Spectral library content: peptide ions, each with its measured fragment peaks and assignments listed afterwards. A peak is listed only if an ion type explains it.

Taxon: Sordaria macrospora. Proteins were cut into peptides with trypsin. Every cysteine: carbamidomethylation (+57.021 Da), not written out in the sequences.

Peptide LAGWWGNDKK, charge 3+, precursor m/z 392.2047
84.081=12 <immonium K-NH3>
86.097=100 <immonium L/I>
129.066=2 <internal AG>
129.102=17 <y1-H2O>
129.594=3 <y2-NH3 2+>
130.086=4 <y1-NH3>
147.113=8 <y1>
157.133=26 <a2>
159.092=67 <immonium W>
185.128=12 <b2>
216.113=20 <internal GW-CO>
244.107=19 <internal GW>
257.198=3 <y2-H2O>
275.208=16 <y2>
315.144=8 <internal AGW>
365.680=2 <y6-NH3 2+>
374.194=3 <y6 2+>
458.721=2 <y7-NH3 2+>
467.235=3 <y7 2+>
495.743=7 <y8 2+>
504.279=3 <y4>
531.262=7 <y9 2+>
543.289=3 <y5-H2O>
544.274=3 <y5-NH3>
561.299=40 <y5>
729.364=3 <y6-H2O>
730.356=4 <y6-NH3>
747.377=61 <y6>
Assignment confidence: almost certain

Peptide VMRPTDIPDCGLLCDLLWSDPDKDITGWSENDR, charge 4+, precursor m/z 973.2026
276.064=5 <internal DC>
373.117=8 <internal PDC>
387.216=8 <b3>
389.148=23 <internal LCD>
404.189=8 <y3>
430.139=6 <internal PDCG>
456.208=10 <internal DPDK>
502.231=10 <internal LLCD>
515.226=9 <y4-H2O>
533.230=10 <y4>
543.222=8 <internal PDCGL>
620.263=41 <y5>
656.311=8 <internal PDCGLL>
700.344=77 <b6>
806.342=21 <y6>
813.427=100 <b7>
863.364=57 <y7>
964.410=69 <y8>
1025.508=16 <b9>
1077.493=21 <y9>
1131.526=7 <y19 2+>
1185.548=7 <b10>
1192.526=16 <y10>
1211.545=17 <y20 2+>
1242.560=67 <b11>
1268.081=12 <y21 2+>
1320.618=17 <y11>
1355.644=53 <b12>
1468.717=16 <b13>
1515.669=7 <y13-NH3>
1532.700=99 <y13>
1647.722=7 <y14>
1734.749=26 <y15>
1743.778=12 <b15>
1920.841=85 <y16>
2033.903=48 <y17>
2146.996=20 <y18>
2422.061=79 <y20>
2535.114=64 <y21>
2648.215=9 <y22>
2705.244=23 <y23>
3077.350=20 <y26>
Assignment confidence: almost certain

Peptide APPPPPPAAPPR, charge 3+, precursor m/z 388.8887
115.087=24 <internal AA-CO>
141.102=41 <a2>
143.081=13 <internal AA>
167.117=6 <internal PP-CO>
169.097=26 <b2>
175.119=21 <y1>
195.112=17 <internal PP>
266.149=12 <b3>
272.172=7 <y2>
304.679=7 <y6 2+>
335.207=5 <a4>
352.198=14 <y3-NH3>
363.201=52 <b4>
369.223=31 <y3>
432.260=11 <a5>
440.261=23 <y4>
460.255=56 <b5>
498.785=3 <y10 2+>
511.297=40 <y5>
557.305=23 <b6>
608.351=100 <y6>
705.401=48 <y7>
802.458=47 <y8>
899.511=22 <y9>
Assignment confidence: almost certain